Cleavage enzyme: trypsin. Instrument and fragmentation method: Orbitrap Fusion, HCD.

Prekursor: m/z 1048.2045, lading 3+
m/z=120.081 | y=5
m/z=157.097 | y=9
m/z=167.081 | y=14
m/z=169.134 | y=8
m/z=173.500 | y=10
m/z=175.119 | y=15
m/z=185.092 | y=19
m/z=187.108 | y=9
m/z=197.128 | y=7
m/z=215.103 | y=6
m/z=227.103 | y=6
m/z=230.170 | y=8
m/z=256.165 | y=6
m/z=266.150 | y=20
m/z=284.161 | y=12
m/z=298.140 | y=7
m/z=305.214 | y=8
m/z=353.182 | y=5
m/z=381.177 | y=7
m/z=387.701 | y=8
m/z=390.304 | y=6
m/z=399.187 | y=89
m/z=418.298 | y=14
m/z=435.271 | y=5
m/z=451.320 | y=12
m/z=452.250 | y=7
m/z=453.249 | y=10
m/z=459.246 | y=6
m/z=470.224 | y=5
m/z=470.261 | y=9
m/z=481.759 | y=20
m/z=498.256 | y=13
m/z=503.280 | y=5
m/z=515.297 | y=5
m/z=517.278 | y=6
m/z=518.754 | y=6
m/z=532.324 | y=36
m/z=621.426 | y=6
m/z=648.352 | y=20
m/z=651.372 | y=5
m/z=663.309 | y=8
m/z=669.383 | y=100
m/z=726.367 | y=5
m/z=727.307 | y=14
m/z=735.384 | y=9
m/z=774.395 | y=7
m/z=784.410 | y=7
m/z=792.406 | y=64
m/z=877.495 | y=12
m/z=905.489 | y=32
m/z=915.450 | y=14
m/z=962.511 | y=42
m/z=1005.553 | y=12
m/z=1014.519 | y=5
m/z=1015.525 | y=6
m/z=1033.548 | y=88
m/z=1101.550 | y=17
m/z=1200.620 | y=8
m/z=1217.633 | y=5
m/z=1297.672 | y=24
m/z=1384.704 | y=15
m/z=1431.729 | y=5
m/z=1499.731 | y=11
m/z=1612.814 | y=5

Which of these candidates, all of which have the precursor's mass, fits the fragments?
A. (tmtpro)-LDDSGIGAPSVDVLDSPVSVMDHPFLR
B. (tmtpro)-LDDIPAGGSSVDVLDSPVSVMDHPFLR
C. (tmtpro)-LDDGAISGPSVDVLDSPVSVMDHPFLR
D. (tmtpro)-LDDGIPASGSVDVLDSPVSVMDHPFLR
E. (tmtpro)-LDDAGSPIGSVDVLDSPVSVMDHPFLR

(A)
Count of matched b and y ions: 22 for A, 17 for B, 18 for C, 17 for D and 17 for E.

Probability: 0.99
Peak assignments:
| m/z | ion |
|---|---|
| 120.08 | immonium F |
| 157.10 | internal-PS-CO |
| 167.08 | internal-PS-H2O |
| 169.13 | internal-PV-CO |
| 175.12 | y1 |
| 185.09 | internal-PS |
| 187.11 | internal-SV |
| 197.13 | internal-PV |
| 215.10 | internal-VD |
| 266.15 | internal-PSV-H2O |
| 284.16 | internal-PSV |
| 305.21 | tag ion |
| 390.30 | a1 |
| 399.19 | internal-PSVD |
| 418.30 | b1 |
| 435.27 | y3 |
| 498.26 | internal-PSVDV |
| 515.30 | y4-NH3 |
| 532.32 | y4 |
| 648.35 | b3 |
| 669.38 | y5 |
| 735.38 | b4 |
| 774.40 | b5-H2O |
| 784.41 | y6 |
| 792.41 | b5 |
| 877.50 | a6 |
| 905.49 | b6 |
| 915.45 | y7 |
| 962.51 | b7 |
| 1005.55 | a8 |
| 1014.52 | y8 |
| 1015.53 | y8 13C |
| 1033.55 | b8 |
| 1101.55 | y9 |
| 1200.62 | y10 |
| 1217.63 | b10 |
| 1297.67 | y11 |
| 1384.70 | y12 |
| 1431.73 | b12 |
| 1499.73 | y13 |
| 1612.81 | y14 |